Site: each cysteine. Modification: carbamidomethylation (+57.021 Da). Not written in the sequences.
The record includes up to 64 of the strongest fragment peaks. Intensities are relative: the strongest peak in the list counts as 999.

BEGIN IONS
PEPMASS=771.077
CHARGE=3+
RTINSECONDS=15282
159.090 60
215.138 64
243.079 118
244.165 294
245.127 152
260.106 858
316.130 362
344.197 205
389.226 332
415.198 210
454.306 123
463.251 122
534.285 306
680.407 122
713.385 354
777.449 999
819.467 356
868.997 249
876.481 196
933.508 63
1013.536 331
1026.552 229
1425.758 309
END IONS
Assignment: MQWEVVIGLEIHTQLATQSK (90%)
Formula: C103H167N27O31S
Calculated monoisotopic mass: 2310.2042 Da
Explained intensity: 67%
Protein match: Aspartyl/glutamyl-tRNA(Asn/Gln) amidotransferase subunit B (gatB, Q88PC0)
Fragment annotation: {"159.090": "imm(W)", "243.079": "b2-NH3+", "260.106": "b2+", "316.130": "WE internal", "344.197": "y3-H2O+", "415.198": "WEV internal", "463.251": "y4+", "534.285": "y5+", "713.385": "y13++", "819.467": "y15++", "868.997": "y16++", "876.481": "y8+", "933.508": "y17++", "1013.536": "y9+", "1026.552": "y18++", "1425.758": "y13+"}

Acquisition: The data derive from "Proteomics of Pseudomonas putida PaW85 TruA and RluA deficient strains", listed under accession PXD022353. Material from Pseudomonas putida KT2440 was analysed. Sample details: strain: PaW85 (KT2440 isogenic); material: whole cells; genotype: wild type; medium: M9 glucose + casamino acids; time: mid-log phase. Peptides were generated by digestion with trypsin. The measurements were made on LTQ Orbitrap XL.